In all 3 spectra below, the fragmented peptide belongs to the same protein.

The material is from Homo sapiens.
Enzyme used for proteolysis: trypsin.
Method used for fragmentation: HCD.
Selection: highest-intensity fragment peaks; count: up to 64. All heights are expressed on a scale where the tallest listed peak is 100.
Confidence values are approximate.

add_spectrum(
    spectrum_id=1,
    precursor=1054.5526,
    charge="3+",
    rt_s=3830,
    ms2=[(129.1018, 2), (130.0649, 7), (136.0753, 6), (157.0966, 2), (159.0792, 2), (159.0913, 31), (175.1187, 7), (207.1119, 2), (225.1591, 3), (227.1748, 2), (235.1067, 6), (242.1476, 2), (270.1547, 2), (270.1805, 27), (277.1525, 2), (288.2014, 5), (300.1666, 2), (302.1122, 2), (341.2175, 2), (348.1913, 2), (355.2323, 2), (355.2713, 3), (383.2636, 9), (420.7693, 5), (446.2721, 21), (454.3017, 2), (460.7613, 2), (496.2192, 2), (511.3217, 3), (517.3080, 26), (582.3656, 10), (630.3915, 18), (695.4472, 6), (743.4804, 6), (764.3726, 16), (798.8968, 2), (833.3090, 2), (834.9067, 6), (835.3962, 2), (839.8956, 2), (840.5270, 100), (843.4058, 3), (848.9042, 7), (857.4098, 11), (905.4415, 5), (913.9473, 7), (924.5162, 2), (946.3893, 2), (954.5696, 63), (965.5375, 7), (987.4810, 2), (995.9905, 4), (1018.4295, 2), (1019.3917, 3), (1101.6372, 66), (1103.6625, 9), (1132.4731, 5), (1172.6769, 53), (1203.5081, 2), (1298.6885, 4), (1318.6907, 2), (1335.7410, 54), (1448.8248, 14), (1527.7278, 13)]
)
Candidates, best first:
#1 GVLLQALNDKDMNDWLYAFNPLLAGTIR (99%)
Ion assignments:
175.1187: y1
288.2014: y2
446.2721: y4
517.3080: y5
630.3915: y6
743.4804: y7
840.5270: y8
420.7693: y8(2+)
954.5696: y9
1101.6372: y10
1172.6769: y11
1335.7410: y12
1448.8248: y13
157.0966: b2
270.1805: b3
383.2636: b4
511.3217: b5
582.3656: b6
695.4472: b7
924.5162: b9
1298.6885: b12
1527.7278: b14
764.3726: b14(2+)
857.4098: b15(2+)
913.9473: b16(2+)
848.9042: b15-NH3(2+)
905.4415: b16-NH3(2+)
129.1018: a2
355.2713: a4
207.1119: int(YA-CO)
227.1748: int(LL)
235.1067: int(YA)
242.1476: int(LQ)
277.1525: int(LY)
302.1122: int(DW)
348.1913: int(LYA)
355.2323: int(LLQ)
454.3017: int(VLLQ)
496.2192: int(YAFN)
136.0753: Y immonium
159.0913: W immonium

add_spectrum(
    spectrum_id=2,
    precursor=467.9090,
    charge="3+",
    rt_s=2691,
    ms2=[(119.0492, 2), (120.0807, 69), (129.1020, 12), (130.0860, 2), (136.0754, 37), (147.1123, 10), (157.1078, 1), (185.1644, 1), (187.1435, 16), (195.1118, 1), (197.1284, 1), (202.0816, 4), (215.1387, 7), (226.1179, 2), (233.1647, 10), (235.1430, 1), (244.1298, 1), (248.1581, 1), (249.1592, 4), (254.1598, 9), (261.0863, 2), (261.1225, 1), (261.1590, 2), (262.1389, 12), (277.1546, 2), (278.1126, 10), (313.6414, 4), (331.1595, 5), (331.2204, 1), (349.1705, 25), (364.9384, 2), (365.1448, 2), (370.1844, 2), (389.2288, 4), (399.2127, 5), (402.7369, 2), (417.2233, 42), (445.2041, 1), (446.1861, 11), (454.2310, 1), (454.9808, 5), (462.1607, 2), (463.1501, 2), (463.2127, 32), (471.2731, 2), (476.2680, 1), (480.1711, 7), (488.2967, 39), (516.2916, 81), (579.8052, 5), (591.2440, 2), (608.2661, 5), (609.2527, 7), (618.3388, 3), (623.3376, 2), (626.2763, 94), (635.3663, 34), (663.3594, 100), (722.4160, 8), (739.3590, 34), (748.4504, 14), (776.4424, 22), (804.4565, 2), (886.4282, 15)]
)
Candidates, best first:
#1 RPYVFIYNSDK (99%)
Ion assignments:
147.1123: y1
262.1389: y2
349.1705: y3
463.2127: y4
626.2763: y5
313.6414: y5(2+)
739.3590: y6
370.1844: y6(2+)
886.4282: y7
254.1598: b2
417.2233: b3
516.2916: b4
663.3594: b5
776.4424: b6
129.1020: y1-H2O
130.0860: y1-NH3
244.1298: y2-H2O
331.1595: y3-H2O
445.2041: y4-H2O
446.1861: y4-NH3
608.2661: y5-H2O
609.2527: y5-NH3
399.2127: b3-H2O
389.2288: a3
488.2967: a4
635.3663: a5
748.4504: a6
202.0816: int(NS)
233.1647: int(FI-CO)
249.1592: int(IY-CO)
261.1225: int(PY)
261.1590: int(FI)
277.1546: int(IY)
278.1126: int(YN)
365.1448: int(YNS)
480.1711: int(YNSD)
120.0807: F immonium
136.0754: Y immonium

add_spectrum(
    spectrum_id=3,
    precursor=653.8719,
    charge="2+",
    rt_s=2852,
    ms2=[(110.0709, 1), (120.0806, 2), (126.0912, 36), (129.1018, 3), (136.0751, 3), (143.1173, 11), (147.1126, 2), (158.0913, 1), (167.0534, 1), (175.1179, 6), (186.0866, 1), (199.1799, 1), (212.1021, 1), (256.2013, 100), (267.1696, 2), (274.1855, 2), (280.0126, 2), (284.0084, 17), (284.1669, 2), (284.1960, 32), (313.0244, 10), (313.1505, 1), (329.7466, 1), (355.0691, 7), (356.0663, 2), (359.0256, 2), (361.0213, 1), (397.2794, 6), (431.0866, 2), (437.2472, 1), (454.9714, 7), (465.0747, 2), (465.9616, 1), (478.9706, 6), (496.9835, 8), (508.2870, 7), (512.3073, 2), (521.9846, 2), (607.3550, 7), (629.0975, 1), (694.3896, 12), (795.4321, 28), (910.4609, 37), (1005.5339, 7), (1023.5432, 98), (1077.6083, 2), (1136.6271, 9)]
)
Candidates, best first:
#1 (ac)-KILDTSVAYVR (90%)
#2 K(ac)ILDTSVAYVR (10%)
The doubt is over which residue is modified.
Ion assignments (first sequence):
175.1179: y1
274.1855: y2
437.2472: y3
508.2870: y4
607.3550: y5
694.3896: y6
795.4321: y7
910.4609: y8
1023.5432: y9
1136.6271: y10
284.1960: b2
397.2794: b3
512.3073: b4
158.0913: y1-NH3
1005.5339: y9-H2O
267.1696: b2-NH3
143.1173: a1
256.2013: a2
136.0751: Y immonium

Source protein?
Kinesin-like protein KIF1B (KIF1B, O60333).